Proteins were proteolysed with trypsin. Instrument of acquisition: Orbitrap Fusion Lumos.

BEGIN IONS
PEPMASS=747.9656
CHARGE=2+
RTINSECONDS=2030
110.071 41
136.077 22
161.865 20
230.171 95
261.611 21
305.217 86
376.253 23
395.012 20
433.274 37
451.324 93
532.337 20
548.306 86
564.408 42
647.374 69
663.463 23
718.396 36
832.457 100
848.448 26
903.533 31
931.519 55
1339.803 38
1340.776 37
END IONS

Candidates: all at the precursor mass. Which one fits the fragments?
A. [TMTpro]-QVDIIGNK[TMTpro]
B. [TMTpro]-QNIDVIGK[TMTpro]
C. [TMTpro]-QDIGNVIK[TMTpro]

Select C ([TMTpro]-QDIGNVIK[TMTpro]).

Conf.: 0.99
Peak annotations: 451.324: y1 | 564.408: y2 | 663.463: y3 | 433.274: b1 | 548.306: b2 | 718.396: b4 | 832.457: b5 | 931.519: b6 | 903.533: a6 | 305.217: cleaved tag